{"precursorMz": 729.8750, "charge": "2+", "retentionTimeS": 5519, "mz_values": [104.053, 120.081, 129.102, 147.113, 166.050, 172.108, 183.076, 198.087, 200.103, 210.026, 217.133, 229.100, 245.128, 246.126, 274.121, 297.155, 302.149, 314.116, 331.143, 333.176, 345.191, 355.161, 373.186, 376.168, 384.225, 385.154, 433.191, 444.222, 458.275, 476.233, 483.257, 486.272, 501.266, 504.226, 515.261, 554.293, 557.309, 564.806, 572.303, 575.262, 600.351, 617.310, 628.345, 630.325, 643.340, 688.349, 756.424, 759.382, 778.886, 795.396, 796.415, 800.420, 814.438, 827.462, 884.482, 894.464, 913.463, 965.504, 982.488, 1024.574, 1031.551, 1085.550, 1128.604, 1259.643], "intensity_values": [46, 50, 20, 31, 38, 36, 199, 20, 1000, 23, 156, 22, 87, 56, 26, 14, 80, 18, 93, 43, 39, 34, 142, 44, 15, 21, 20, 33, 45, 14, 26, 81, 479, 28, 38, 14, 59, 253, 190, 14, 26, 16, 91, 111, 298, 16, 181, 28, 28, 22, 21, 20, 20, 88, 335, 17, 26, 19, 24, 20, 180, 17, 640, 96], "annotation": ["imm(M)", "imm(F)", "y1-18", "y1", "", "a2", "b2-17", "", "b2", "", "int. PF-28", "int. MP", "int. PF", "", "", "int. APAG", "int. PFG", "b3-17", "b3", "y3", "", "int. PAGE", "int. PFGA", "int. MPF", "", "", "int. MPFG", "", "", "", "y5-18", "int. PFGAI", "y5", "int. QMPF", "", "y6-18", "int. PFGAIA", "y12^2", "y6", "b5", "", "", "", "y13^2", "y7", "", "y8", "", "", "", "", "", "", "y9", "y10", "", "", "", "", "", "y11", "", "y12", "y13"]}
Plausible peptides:
1. AQMPFGAIAAPAGEK, 99%
Modified residues: none; Calculated monoisotopic mass: 1457.7337 Da; Cleavages seen: 11 of 14; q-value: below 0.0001; Protein's organism: Pseudomonas aeruginosa; Neutral mass: 1457.735 Da

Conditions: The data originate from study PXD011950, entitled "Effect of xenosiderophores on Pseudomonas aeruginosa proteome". The origin of the sample is Pseudomonas aeruginosa PAO1. Peptides were generated by digestion with trypsin. The data come from Q Exactive.